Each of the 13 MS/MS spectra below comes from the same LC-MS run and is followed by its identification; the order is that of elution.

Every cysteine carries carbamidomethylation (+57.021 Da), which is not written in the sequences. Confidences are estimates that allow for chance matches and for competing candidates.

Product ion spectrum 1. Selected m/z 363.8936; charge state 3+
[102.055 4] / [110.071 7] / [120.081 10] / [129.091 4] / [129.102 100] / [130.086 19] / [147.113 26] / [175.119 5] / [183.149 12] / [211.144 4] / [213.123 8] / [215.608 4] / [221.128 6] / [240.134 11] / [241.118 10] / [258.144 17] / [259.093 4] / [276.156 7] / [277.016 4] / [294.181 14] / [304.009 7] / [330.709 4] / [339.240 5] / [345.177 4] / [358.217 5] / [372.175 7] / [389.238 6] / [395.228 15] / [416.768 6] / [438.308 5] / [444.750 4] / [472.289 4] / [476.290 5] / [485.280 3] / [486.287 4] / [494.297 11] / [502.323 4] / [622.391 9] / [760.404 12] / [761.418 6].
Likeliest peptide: KEPIKVTFK
Match probability: 0.99
Other possibilities: nothing close
Assignments: {"y1 +K": 147.113, "y2 +F": 294.181, "y3 +T": 395.228, "y4 +V": 494.297, "y5 +K": 622.391, "y7^2 +PI": 416.768, "b2 +KE": 258.144, "b8^2": 472.289, "y1-H2O": 129.102, "y1-NH3": 130.086, "y4-H2O": 476.290, "b2-H2O": 240.134, "b2-NH3": 241.118, "prec-NH3^3": 358.217, "internal-PI-CO": 183.149, "internal-PI": 211.144, "internal-PIK": 339.240, "internal-PIKV": 438.308, "immonium E": 102.055, "immonium F": 120.081}

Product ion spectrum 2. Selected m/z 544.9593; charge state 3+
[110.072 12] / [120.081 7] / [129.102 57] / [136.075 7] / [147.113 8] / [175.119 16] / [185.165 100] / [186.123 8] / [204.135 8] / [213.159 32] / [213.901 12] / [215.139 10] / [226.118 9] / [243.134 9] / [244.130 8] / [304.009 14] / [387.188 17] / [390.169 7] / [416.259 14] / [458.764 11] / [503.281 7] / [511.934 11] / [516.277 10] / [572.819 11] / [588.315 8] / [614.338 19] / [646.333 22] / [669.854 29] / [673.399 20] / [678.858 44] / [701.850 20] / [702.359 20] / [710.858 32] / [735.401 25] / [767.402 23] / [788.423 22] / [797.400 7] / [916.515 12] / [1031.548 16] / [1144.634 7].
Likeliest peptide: VLEM[+15.9949]LDKDKEIQR
Match probability: 0.99
Other possibilities: nothing close
Assignments: {"y1 +R": 175.119, "y3 +IQ": 416.259, "y5 +KE": 673.399, "y6 +D": 788.423, "y7 +K": 916.515, "y7^2": 458.764, "y8 +D": 1031.548, "y8^2": 516.277, "y9 +L": 1144.634, "y9^2": 572.819, "y10^2 +M[+15.9949]": 646.333, "y11^2 +E": 710.858, "y12^2 +L": 767.402, "y12^3": 511.934, "b2 +VL": 213.159, "y10-CH4SO^2": 614.338, "y11-CH4SO^2": 678.858, "y11-H2O^2": 701.850, "y12-CH4SO^2": 735.401, "a2": 185.165, "internal-LE-CO": 215.139, "internal-LE": 243.134, "internal-DK": 244.130, "internal-LEM[+15.9949]": 390.169}

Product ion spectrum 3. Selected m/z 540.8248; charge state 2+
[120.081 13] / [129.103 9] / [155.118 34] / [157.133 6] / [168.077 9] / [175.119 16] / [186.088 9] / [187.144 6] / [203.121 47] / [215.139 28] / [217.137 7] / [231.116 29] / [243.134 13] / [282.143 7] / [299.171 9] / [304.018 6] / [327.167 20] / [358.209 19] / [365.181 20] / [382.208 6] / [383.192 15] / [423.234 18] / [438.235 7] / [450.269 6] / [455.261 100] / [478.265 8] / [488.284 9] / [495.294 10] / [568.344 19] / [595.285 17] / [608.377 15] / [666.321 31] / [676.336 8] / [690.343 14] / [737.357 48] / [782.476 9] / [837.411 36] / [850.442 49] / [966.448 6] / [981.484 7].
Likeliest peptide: QGLTILPPNK
Match probability: 0.99
Other possibilities: nothing close
Assignments: {"y3 +PNK": 358.209, "y4 +P": 455.261, "y5 +L": 568.344, "y7 +TI": 782.476, "b2 +QG": 186.088, "b3 +L": 299.171, "y1-H2O": 129.103, "y4-NH3": 438.235, "b2-H2O": 168.077, "b3-NH3": 282.143, "b4-H2O": 382.208, "b4-NH3": 383.192, "b5-H2O": 495.294, "b6-H2O": 608.377}
Likely co-fragmented peptide: LEFSDEAIR, 2+, precursor 540.27. Ions: y1 175.119, b2 243.134, y4 488.284, y6 690.343, y7 837.411, y8 966.448

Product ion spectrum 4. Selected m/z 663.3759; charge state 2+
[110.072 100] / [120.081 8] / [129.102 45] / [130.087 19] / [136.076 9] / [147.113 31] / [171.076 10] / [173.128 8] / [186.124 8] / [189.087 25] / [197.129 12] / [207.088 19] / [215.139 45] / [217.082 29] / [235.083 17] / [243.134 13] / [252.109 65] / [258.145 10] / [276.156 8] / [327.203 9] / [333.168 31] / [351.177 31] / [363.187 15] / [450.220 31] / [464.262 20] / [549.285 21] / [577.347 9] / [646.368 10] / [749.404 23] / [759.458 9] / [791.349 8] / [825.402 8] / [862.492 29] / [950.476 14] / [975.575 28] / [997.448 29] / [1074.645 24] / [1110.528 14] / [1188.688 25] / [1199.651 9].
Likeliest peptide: HNVIISIVSSEK
Match probability: 0.99
Other possibilities: nothing close
Assignments: {"y1 +K": 147.113, "y2 +E": 276.156, "y3 +S": 363.187, "y4 +S": 450.220, "y5 +V": 549.285, "y7 +SI": 749.404, "y8 +I": 862.492, "y9 +I": 975.575, "y10 +V": 1074.645, "y11 +N": 1188.688, "b2 +HN": 252.109, "b3 +V": 351.177, "b4 +I": 464.262, "b5 +I": 577.347, "y1-H2O": 129.102, "y1-NH3": 130.087, "y2-H2O": 258.145, "b2-NH3": 235.083, "b3-H2O": 333.168, "b6-H2O": 646.368, "b7-H2O": 759.458, "internal-SE-CO": 189.087, "internal-SE": 217.082, "internal-NVI": 327.203, "immonium H": 110.072}

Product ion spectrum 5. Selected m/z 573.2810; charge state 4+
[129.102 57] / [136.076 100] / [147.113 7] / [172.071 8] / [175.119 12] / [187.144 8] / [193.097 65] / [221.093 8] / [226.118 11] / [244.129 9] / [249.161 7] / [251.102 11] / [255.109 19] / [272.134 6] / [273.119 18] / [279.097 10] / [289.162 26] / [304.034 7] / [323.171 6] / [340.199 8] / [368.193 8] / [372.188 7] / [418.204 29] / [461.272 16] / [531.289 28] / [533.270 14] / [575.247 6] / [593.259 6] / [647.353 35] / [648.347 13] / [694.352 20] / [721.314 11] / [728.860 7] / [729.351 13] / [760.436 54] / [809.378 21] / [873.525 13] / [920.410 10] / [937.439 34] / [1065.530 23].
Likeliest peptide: GYDKEQLDYIKQDYLENR
Match probability: 0.99
Other possibilities: nothing close
Assignments: {"y1 +R": 175.119, "y2 +N": 289.162, "y3 +E": 418.204, "y4 +L": 531.289, "y5 +Y": 694.352, "y6 +D": 809.378, "y7 +Q": 937.439, "y8 +K": 1065.530, "y8^2": 533.270, "y11^2 +DYI": 728.860, "b2 +GY": 221.093, "b5 +DKE": 593.259, "b6 +Q": 721.314, "y2-NH3": 272.134, "y7-NH3": 920.410, "b5-H2O": 575.247, "a2": 193.097, "internal-DK": 244.129, "internal-YD-CO": 251.102, "internal-YD": 279.097, "internal-KQD": 372.188, "immonium Y": 136.076}
Likely co-fragmented peptide: GNTILWSAGVK, 2+, precursor 573.32. Ions: y1 147.113, b2 172.071, b3 273.119, y5 461.272, y6 647.353, y7 760.436, y8 873.525

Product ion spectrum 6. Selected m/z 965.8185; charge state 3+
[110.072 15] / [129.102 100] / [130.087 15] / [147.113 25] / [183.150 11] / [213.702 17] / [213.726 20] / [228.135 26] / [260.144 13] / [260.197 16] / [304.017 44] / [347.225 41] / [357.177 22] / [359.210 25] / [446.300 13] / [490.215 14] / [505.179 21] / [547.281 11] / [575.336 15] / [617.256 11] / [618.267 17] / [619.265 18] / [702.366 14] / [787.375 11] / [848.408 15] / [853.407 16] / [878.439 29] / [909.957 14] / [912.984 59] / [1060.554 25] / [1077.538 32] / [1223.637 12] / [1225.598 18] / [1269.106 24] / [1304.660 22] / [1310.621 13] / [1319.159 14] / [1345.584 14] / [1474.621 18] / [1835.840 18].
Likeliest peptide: KMVSTSDVLVYSGSHNIAQSTDEVSIK
Match probability: 0.99
Other possibilities: nothing close
Assignments: {"y1 +K": 147.113, "y2 +I": 260.197, "y3 +S": 347.225, "y4 +V": 446.300, "y5 +E": 575.336, "y8 +STD": 878.439, "y10 +AQ": 1077.538, "y12 +NI": 1304.660, "y17": 1835.840, "y24^2": 1269.106, "b2 +KM": 260.144, "b3 +V": 359.210, "b5 +ST": 547.281, "b8 +SDV": 848.408, "b10 +LV": 1060.554, "b11 +Y": 1223.637, "b16^2": 853.407, "b17^2 +I": 909.957, "b23^2": 1225.598, "y1-H2O": 129.102, "y1-NH3": 130.087, "b15-H2O^2": 787.375, "internal-NI": 228.135, "immonium H": 110.072}

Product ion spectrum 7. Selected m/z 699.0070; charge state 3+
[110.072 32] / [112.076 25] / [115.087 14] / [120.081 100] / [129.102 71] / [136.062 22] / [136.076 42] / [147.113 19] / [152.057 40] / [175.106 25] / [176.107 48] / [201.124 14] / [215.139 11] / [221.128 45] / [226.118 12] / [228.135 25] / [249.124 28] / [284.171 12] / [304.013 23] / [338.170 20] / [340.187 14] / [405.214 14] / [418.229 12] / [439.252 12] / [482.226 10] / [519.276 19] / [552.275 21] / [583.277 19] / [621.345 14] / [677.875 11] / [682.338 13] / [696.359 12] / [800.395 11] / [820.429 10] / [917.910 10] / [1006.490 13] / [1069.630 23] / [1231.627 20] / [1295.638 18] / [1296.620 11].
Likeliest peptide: FTFEKFPQADSTLTTSM[+15.9949]K
Match probability: 0.90
Other possibilities: nothing close
Assignments: {"y1 +K": 147.113, "y4 +TSM[+15.9949]": 482.226, "y5 +T": 583.277, "y6 +L": 696.359, "b2 +FT": 249.124, "b6": 800.395, "y1-H2O": 129.102, "y4-CH4SO": 418.229, "y5-CH4SO": 519.276, "a2": 221.128, "internal-FEK": 405.214, "immonium F": 120.081}

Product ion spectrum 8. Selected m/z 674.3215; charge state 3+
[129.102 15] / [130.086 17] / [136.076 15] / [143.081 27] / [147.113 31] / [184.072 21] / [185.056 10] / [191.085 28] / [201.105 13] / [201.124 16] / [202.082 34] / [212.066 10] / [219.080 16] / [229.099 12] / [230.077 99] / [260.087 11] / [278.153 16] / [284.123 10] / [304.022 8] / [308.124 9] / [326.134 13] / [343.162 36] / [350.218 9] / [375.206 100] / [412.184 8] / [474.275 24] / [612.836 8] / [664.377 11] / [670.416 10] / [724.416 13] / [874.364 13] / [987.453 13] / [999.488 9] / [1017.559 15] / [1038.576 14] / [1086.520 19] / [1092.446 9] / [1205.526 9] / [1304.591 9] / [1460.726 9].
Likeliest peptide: NDISMSGDYSNLHIVPMK
Match probability: 0.99
Other possibilities: nothing close
Assignments: {"y1 +K": 147.113, "y2 +M": 278.153, "y3 +P": 375.206, "y4 +V": 474.275, "y6 +HI": 724.416, "y9 +SNL": 1038.576, "y13": 1460.726, "b2 +ND": 230.077, "b3 +I": 343.162, "y1-H2O": 129.102, "y1-NH3": 130.086, "b2-H2O": 212.066, "b3-NH3": 326.134, "b4-H2O": 412.184, "a2": 202.082, "internal-SM-CO": 191.085, "internal-PM-CO": 201.105, "internal-IS": 201.124, "internal-SM": 219.080, "internal-PM": 229.099, "internal-SGD": 260.087, "internal-HIV": 350.218, "immonium Y": 136.076}

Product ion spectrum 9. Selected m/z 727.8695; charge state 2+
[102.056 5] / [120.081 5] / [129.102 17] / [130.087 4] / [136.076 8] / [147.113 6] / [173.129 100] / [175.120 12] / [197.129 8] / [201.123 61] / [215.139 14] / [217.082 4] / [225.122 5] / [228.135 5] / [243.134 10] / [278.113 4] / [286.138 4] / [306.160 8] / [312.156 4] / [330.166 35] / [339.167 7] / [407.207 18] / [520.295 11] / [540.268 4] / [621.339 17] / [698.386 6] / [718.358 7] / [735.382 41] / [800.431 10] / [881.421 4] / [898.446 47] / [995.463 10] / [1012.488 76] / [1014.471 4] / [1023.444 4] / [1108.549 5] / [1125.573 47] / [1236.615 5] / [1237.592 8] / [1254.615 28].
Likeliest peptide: SLELNYNTLTMR
Match probability: 0.99
Other possibilities: nothing close
Assignments: {"y1 +R": 175.120, "y2 +M": 306.160, "y3 +T": 407.207, "y4 +L": 520.295, "y5 +T": 621.339, "y6 +N": 735.382, "y7 +Y": 898.446, "y8 +N": 1012.488, "y9 +L": 1125.573, "y10 +E": 1254.615, "b2 +SL": 201.123, "b3 +E": 330.166, "y6-NH3": 718.358, "y7-NH3": 881.421, "y8-NH3": 995.463, "y9-NH3": 1108.549, "y10-H2O": 1236.615, "y10-NH3": 1237.592, "b3-H2O": 312.156, "b5-NH3": 540.268, "a2": 173.129, "internal-TL-H2O": 197.129, "internal-TL": 215.139, "internal-LE-H2O": 225.122, "internal-LN": 228.135, "internal-LE": 243.134, "internal-NY": 278.113, "immonium E": 102.056, "immonium Y": 136.076}

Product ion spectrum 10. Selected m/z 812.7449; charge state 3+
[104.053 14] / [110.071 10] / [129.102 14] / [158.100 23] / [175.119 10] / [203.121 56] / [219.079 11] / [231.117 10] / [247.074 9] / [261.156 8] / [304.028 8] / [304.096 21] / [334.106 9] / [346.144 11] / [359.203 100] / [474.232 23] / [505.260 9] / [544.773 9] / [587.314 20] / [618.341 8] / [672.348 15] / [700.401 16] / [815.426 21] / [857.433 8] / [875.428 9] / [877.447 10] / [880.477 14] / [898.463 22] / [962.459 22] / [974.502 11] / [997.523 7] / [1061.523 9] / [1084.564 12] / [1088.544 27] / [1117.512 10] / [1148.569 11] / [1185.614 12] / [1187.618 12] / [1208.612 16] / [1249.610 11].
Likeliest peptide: NPHPQSLTVGGVTSVM[+15.9949]DILDPSR
Match probability: 0.99
Other possibilities: nothing close
Assignments: {"y1 +R": 175.119, "y3 +PS": 359.203, "y4 +D": 474.232, "y5 +L": 587.314, "y6 +I": 700.401, "y7 +D": 815.426, "y8 +M[+15.9949]": 962.459, "y9 +V": 1061.523, "y10 +S": 1148.569, "y11 +T": 1249.610, "b8": 875.428, "b9 +V": 974.502, "b11 +GG": 1088.544, "b11^2": 544.773, "b12 +V": 1187.618, "y8-CH4SO": 898.463, "y10-CH4SO": 1084.564, "y11-CH4SO": 1185.614, "b8-H2O": 857.433, "immonium M": 104.053, "immonium H": 110.071}

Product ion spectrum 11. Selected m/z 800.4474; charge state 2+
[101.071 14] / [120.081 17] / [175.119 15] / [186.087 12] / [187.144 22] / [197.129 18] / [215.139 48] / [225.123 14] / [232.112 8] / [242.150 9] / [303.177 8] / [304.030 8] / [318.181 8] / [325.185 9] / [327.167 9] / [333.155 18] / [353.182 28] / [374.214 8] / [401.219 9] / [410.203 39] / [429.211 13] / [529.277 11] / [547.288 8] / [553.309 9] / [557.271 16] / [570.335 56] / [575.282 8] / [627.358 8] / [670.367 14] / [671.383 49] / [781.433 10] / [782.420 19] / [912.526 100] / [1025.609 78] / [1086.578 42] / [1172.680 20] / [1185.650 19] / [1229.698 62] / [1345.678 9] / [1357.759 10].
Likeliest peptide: EIQGFLLQTPVAGAR
Match probability: 0.99
Other possibilities: nothing close
Assignments: {"y1 +R": 175.119, "y3 +GA": 303.177, "y4 +A": 374.214, "y6 +PV": 570.335, "y7 +T": 671.383, "y9 +LQ": 912.526, "y10 +L": 1025.609, "y11 +F": 1172.680, "y12 +G": 1229.698, "y13 +Q": 1357.759, "b5": 575.282, "y6-NH3": 553.309, "y8-H2O": 781.433, "y8-NH3": 782.420, "b2-H2O": 225.123, "b3-H2O": 353.182, "b4-H2O": 410.203, "b5-H2O": 557.271, "a2": 215.139, "a5": 547.288, "internal-QG": 186.087, "internal-PV": 197.129, "internal-IQ": 242.150, "internal-GFL": 318.181, "internal-PVAG": 325.185, "internal-QTP": 327.167, "internal-QGF": 333.155, "immonium Q": 101.071, "immonium F": 120.081}

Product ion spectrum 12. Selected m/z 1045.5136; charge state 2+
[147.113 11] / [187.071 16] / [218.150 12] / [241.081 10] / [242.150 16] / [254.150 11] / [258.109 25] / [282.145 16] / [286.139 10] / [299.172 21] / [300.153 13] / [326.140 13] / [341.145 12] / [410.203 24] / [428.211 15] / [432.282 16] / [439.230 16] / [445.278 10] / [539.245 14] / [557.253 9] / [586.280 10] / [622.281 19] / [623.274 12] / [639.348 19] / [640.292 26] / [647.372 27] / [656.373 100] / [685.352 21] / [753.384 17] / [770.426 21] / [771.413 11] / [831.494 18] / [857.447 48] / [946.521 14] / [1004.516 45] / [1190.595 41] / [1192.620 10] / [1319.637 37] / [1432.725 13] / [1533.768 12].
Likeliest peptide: EGLQETIEWFSNPNNLAK
Match probability: 0.99
Other possibilities: nothing close
Assignments: {"y1 +K": 147.113, "y2 +A": 218.150, "y4 +NL": 445.278, "y6 +PN": 656.373, "y8 +SN": 857.447, "y9 +F": 1004.516, "y10 +W": 1190.595, "y11 +E": 1319.637, "y12 +I": 1432.725, "y13 +T": 1533.768, "b2 +EG": 187.071, "b3 +L": 300.153, "b4 +Q": 428.211, "b5 +E": 557.253, "y6-NH3": 639.348, "b3-H2O": 282.145, "b4-H2O": 410.203, "b5-H2O": 539.245, "b6-H2O": 640.292, "b7-H2O": 753.384, "internal-LQ": 242.150, "internal-QE": 258.109, "internal-GLQ": 299.172, "internal-PNNL": 439.230}

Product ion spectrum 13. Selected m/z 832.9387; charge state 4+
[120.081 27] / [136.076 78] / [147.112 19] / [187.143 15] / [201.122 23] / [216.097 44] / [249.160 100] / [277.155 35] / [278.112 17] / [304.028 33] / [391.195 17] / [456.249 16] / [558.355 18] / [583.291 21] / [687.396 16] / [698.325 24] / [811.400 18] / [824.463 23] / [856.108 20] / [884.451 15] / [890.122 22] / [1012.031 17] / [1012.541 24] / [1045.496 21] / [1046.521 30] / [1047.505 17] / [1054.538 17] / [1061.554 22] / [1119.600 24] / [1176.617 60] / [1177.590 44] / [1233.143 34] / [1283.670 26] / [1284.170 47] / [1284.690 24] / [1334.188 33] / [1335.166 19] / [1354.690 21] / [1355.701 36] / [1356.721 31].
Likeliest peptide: LYNTGLTTIDDVESLRAEVLATEHELANIK
Match probability: 0.90
Other possibilities: nothing close
Assignments: {"y1 +K": 147.112, "y5": 558.355, "y6 +E": 687.396, "y7 +H": 824.463, "y9 +TE": 1054.538, "y18^2": 1012.031, "y21^2 +DDV": 1176.617, "y22^2 +I": 1233.143, "y23^2 +T": 1283.670, "y23^3": 856.108, "y24^2 +T": 1334.188, "b2 +LY": 277.155, "b3 +N": 391.195, "b29^3": 1061.554, "a2": 249.160, "internal-SL": 201.122, "internal-NT": 216.097, "internal-YN": 278.112, "immonium Y": 136.076, "y18^2 iso1": 1012.541, "y23^2 iso1": 1284.170}

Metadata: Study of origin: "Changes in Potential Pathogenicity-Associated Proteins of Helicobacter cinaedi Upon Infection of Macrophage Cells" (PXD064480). The sample is from Helicobacter cinaedi CCUG 18818 = ATCC BAA-847. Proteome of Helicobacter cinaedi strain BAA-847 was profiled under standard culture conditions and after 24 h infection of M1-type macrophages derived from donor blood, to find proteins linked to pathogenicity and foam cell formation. Experimental condition: strain: ATCC BAA-847. Protein digestion was performed with trypsin. MS/MS acquired on Q Exactive HF.